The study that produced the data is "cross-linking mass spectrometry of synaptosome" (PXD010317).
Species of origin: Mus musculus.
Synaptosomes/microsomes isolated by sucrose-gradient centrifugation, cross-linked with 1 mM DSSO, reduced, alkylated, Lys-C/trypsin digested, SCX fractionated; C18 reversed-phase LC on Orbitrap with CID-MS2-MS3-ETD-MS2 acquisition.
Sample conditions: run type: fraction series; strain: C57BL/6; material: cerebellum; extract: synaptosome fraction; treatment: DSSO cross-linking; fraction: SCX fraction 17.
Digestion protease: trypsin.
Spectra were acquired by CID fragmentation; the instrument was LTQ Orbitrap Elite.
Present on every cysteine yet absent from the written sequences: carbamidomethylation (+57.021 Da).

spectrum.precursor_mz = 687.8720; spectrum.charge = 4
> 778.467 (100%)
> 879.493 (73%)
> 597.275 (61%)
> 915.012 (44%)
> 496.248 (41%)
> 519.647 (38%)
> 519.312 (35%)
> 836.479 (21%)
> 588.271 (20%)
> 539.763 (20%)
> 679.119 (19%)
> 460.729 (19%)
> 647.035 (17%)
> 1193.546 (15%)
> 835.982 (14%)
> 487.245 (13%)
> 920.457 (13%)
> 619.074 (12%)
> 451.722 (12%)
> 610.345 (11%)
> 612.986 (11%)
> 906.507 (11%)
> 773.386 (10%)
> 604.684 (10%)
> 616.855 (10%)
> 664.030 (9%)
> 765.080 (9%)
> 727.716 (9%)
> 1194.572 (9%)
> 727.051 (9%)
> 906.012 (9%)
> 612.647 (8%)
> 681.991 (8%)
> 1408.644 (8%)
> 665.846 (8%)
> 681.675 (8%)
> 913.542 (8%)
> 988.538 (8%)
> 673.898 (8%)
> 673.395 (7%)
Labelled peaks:
mz,ion
451.72,b(8)-H2O(2+)
460.73,b(8)(2+)
487.25,b(9)-H2O(2+)
496.25,b(9)(2+)
519.31,y(14)(3+)
519.65,y(14)(3+) M+1
539.76,b(10)(2+)
588.27,b(11)-H2O(2+)
597.28,b(11)(2+)
610.35,y(17)(3+)
612.65,b(16)(3+)
612.99,b(16)(3+) M+1
616.86,y(11)(2+)
673.40,y(12)(2+)
673.90,y(12)(2+) M+1
765.08,y(21)(3+)
773.39,b(7)
778.47,y(14)(2+)
835.98,y(15)(2+)
836.48,y(15)(2+) M+1
879.49,y(16)(2+)
906.01,y(17)-H2O(2+)
906.51,y(17)-NH3(2+)
913.54,y(9)
915.01,y(17)(2+)
920.46,b(8)
988.54,y(18)(2+)
1193.55,b(11)
Interpretation: VREATESFASDPILYRPVAVALDTK
Confidence in the match: highly likely
Chemical formula: C123H198N32O39; Calculated mass: 2747.4494 Da; Error: +3.5 ppm; Intensity explained: 84%; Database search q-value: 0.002; Protein: Pyruvate kinase PKM (Pkm, P52480); Protein positions: 91-115; Taxon: Mus musculus; Order not fixed by the main ion series: V1-A4, T5-S7, P12-I13, Y15-R16, P17-K25